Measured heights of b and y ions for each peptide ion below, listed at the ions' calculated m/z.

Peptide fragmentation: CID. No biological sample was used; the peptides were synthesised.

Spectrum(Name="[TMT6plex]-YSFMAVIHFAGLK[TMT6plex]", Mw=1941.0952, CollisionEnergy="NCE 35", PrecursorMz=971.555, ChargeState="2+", mz=[376.276, 393.234, 480.266, 489.360, 507.819, 546.381, 557.353, 589.815, 617.418, 627.334, 658.392, 663.349, 698.868, 727.379, 731.926, 758.374, 764.487, 775.442, 783.921, 829.412, 901.546, 928.480, 1014.630, 1041.564, 1113.698, 1178.623, 1184.735, 1315.776, 1325.691, 1396.729, 1453.750, 1462.844, 1549.876, 1566.834], rel_int=[31, 6, 17, 11, 3, 19, 3, 6, 25, 53, 3, 3, 39, 22, 3, 33, 31, 3, 22, 44, 53, 100, 33, 42, 17, 14, 17, 8, 11, 14, 8, 6, 8, 11], ann=["y(1)", "b(1)", "b(2)", "y(2)", "y(7)++", "y(3)", "y(8)++", "b(8)++", "y(4)", "b(3)", "y(10)++", "b(9)++", "b(10)++", "b(11)++", "y(11)++", "b(4)", "y(5)", "y(12)++", "b(12)++", "b(5)", "y(6)", "b(6)", "y(7)", "b(7)", "y(8)", "b(8)", "y(9)", "y(10)", "b(9)", "b(10)", "b(11)", "y(11)", "y(12)", "b(12)"])

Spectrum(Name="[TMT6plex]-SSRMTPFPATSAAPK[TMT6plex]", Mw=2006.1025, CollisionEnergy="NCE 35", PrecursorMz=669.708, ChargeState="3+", mz=[237.168, 280.671, 317.202, 346.192, 376.276, 396.715, 473.328, 486.290, 518.776, 544.366, 560.335, 567.302, 602.821, 608.350, 615.403, 653.345, 658.874, 691.376, 696.861, 702.435, 724.394, 732.379, 767.898, 792.424, 802.445, 803.482, 845.961, 874.520, 889.476, 971.572, 1036.545, 1204.635, 1534.789], rel_int=[4, 2, 1, 1, 16, 2, 100, 2, 19, 31, 1, 11, 14, 2, 16, 24, 2, 1, 32, 17, 8, 60, 96, 4, 1, 13, 1, 4, 8, 8, 11, 2, 3], ann=["y(2)++", "b(3)++", "b(1)", "b(4)++", "y(1)", "b(5)++", "y(2)", "y(8)++", "b(7)++", "y(3)", "b(3)", "b(8)++", "b(9)++", "y(10)++", "y(4)", "b(10)++", "y(11)++", "b(4)", "b(11)++", "y(5)", "y(12)++", "b(12)++", "b(13)++", "b(5)", "y(13)++", "y(6)", "y(14)++", "y(7)", "b(6)", "y(8)", "b(7)", "b(9)", "b(13)"])

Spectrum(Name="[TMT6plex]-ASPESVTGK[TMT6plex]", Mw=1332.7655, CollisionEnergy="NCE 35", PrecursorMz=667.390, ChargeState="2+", mz=[301.207, 360.726, 376.276, 388.239, 425.248, 433.297, 473.774, 485.292, 517.290, 534.345, 614.335, 633.413, 701.367, 720.445, 800.435, 849.488, 901.483, 946.541, 958.504, 1033.573], rel_int=[35, 18, 22, 57, 1, 27, 6, 2, 3, 52, 40, 20, 16, 42, 24, 8, 15, 100, 8, 46], ann=["b(1)", "y(5)++", "y(1)", "b(2)", "y(6)++", "y(2)", "y(7)++", "b(3)", "y(8)++", "y(3)", "b(4)", "y(4)", "b(5)", "y(5)", "b(6)", "y(6)", "b(7)", "y(7)", "b(8)", "y(8)"])

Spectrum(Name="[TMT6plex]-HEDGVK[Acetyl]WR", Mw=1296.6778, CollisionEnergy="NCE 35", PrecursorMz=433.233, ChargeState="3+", mz=[175.119, 184.118, 248.639, 266.156, 306.153, 315.690, 334.664, 344.200, 361.198, 367.229, 384.198, 401.714, 466.235, 469.251, 496.272, 531.304, 562.290, 611.299, 630.372, 668.320, 687.394, 767.389, 802.421], rel_int=[5, 2, 8, 11, 38, 3, 26, 3, 100, 18, 14, 5, 1, 10, 4, 76, 3, 4, 4, 10, 15, 5, 4], ann=["y(1)", "b(1)++", "b(2)++", "y(3)++", "b(3)++", "y(4)++", "b(4)++", "y(5)++", "y(2)", "b(1)", "b(5)++", "y(6)++", "y(7)++", "b(6)++", "b(2)", "y(3)", "b(7)++", "b(3)", "y(4)", "b(4)", "y(5)", "b(5)", "y(6)"])

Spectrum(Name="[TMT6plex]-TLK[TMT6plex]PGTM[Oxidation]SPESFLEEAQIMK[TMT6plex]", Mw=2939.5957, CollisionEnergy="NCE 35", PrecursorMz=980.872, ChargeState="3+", mz=[376.276, 401.284, 444.302, 507.316, 528.845, 602.362, 620.400, 645.878, 712.886, 748.459, 758.926, 801.560, 802.442, 819.496, 825.934, 875.976, 932.518, 948.539, 955.634, 997.039, 1056.682, 1061.561, 1070.529, 1077.581, 1097.079, 1161.109, 1190.665, 1203.717, 1217.651, 1249.158, 1283.171, 1290.749, 1337.734, 1424.766, 1516.844, 1650.861], rel_int=[28, 12, 4, 84, 12, 4, 56, 12, 4, 60, 32, 60, 44, 64, 8, 52, 56, 64, 8, 24, 8, 100, 12, 56, 68, 84, 36, 8, 56, 8, 28, 16, 12, 16, 4, 8], ann=["y(1)", "b(3)++", "b(2)", "y(2)", "b(6)++", "b(7)++", "y(3)", "b(8)++", "y(10)++", "y(4)", "b(10)++", "b(3)", "b(11)++", "y(5)", "y(12)++", "b(12)++", "b(13)++", "y(6)", "b(5)", "b(14)++", "b(6)", "b(15)++", "y(17)++", "y(7)", "b(16)++", "b(17)++", "y(8)", "b(7)", "b(18)++", "y(18)++", "b(19)++", "b(8)", "y(9)", "y(10)", "b(10)", "y(12)"])

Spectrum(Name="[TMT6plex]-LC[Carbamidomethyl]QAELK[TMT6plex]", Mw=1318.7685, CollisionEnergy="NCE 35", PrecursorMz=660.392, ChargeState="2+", mz=[343.254, 345.223, 376.276, 409.253, 489.360, 503.285, 618.402, 631.344, 689.440, 702.381, 817.498, 831.423, 944.507, 977.529], rel_int=[48, 3, 100, 2, 96, 45, 51, 72, 73, 39, 40, 100, 49, 78], ann=["b(1)", "y(4)++", "y(1)", "y(5)++", "y(2)", "b(2)", "y(3)", "b(3)", "y(4)", "b(4)", "y(5)", "b(5)", "b(6)", "y(6)"])

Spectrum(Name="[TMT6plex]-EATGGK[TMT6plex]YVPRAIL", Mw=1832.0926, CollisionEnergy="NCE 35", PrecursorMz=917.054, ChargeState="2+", mz=[359.213, 416.258, 430.250, 472.324, 501.803, 531.298, 569.377, 583.335, 588.319, 594.887, 632.869, 645.341, 651.908, 668.445, 681.395, 702.432, 737.951, 759.446, 794.964, 831.509, 851.506, 1002.598, 1165.662, 1245.788, 1264.730, 1302.810, 1403.857, 1474.894, 1517.884], rel_int=[14, 2, 57, 3, 55, 8, 21, 15, 4, 4, 32, 2, 4, 5, 4, 10, 68, 44, 39, 16, 100, 13, 22, 9, 40, 18, 29, 22, 2], ann=["b(1)", "y(7)++", "b(2)", "y(4)", "b(6)++", "b(3)", "y(5)", "b(7)++", "b(4)", "y(8)++", "b(8)++", "b(5)", "y(10)++", "y(6)", "b(9)++", "y(11)++", "y(12)++", "b(10)++", "b(11)++", "y(7)", "b(12)++", "b(6)", "b(7)", "y(9)", "b(8)", "y(10)", "y(11)", "y(12)", "b(10)"])

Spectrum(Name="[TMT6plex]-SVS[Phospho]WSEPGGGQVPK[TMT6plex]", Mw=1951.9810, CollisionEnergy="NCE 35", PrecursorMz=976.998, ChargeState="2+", mz=[317.202, 376.276, 416.271, 473.328, 484.790, 572.397, 583.269, 685.867, 700.456, 757.477, 769.348, 814.498, 818.900, 856.380, 871.520, 968.573, 985.423, 1097.615, 1139.497, 1184.647, 1196.519, 1253.540, 1370.727, 1381.599, 1480.667, 1537.725, 1577.720], rel_int=[4, 37, 7, 100, 3, 11, 2, 1, 4, 9, 5, 14, 4, 3, 9, 45, 7, 15, 2, 17, 2, 2, 20, 6, 25, 1, 3], ann=["b(1)", "y(1)", "b(2)", "y(2)", "y(8)++", "y(3)", "b(3)", "y(11)++", "y(4)", "y(5)", "b(4)", "y(6)", "y(13)++", "b(5)", "y(7)", "y(8)", "b(6)", "y(9)", "b(8)", "y(10)", "b(9)", "b(10)", "y(11)", "b(11)", "b(12)", "y(12)", "b(13)"])

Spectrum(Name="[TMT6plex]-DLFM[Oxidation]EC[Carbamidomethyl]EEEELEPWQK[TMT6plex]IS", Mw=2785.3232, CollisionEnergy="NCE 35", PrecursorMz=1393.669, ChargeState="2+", mz=[458.281, 576.392, 605.350, 704.450, 752.385, 881.428, 890.530, 987.582, 1041.458, 1116.625, 1170.501, 1229.709, 1284.606, 1299.543, 1341.148, 1358.752, 1428.586, 1487.794, 1557.629, 1616.837, 1670.713, 1745.880, 1799.755, 1905.910], rel_int=[4, 7, 10, 7, 3, 6, 4, 100, 3, 19, 8, 16, 36, 9, 26, 12, 10, 10, 13, 8, 16, 5, 38, 6], ann=["b(2)", "y(3)", "b(3)", "y(4)", "b(4)", "b(5)", "y(5)", "y(6)", "b(6)", "y(7)", "b(7)", "y(8)", "b(16)++", "b(8)", "b(17)++", "y(9)", "b(9)", "y(10)", "b(10)", "y(11)", "b(11)", "y(12)", "b(12)", "y(13)"])

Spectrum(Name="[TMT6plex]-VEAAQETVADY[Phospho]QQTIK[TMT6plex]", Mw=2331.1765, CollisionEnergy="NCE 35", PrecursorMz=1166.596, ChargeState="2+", mz=[329.239, 376.276, 458.281, 489.360, 529.318, 590.407, 600.355, 718.466, 728.414, 846.525, 857.457, 958.504, 1002.480, 1057.573, 1089.554, 1128.610, 1204.581, 1243.637, 1275.618, 1374.687, 1475.734, 1486.666, 1604.777, 1614.725, 1742.784, 1803.873, 1843.831, 1874.910, 1956.915], rel_int=[4, 52, 38, 17, 31, 18, 37, 12, 43, 12, 64, 40, 2, 62, 100, 49, 32, 94, 93, 22, 34, 8, 5, 11, 9, 10, 4, 10, 12], ann=["b(1)", "y(1)", "b(2)", "y(2)", "b(3)", "y(3)", "b(4)", "y(4)", "b(5)", "y(5)", "b(6)", "b(7)", "y(15)++", "b(8)", "y(6)", "b(9)", "y(7)", "b(10)", "y(8)", "y(9)", "y(10)", "b(11)", "y(11)", "b(12)", "b(13)", "y(13)", "b(14)", "y(14)", "b(15)"])

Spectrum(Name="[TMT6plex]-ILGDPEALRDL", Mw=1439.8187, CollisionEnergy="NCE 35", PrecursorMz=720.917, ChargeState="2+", mz=[343.254, 456.338, 513.360, 587.351, 597.856, 628.387, 655.369, 813.446, 854.482, 925.519, 985.495, 1038.603, 1098.579], rel_int=[8, 6, 3, 12, 4, 100, 13, 83, 9, 3, 4, 2, 7], ann=["b(1)", "b(2)", "b(3)", "y(5)", "b(9)++", "b(4)", "b(10)++", "y(7)", "b(6)", "b(7)", "y(9)", "b(8)", "y(10)"])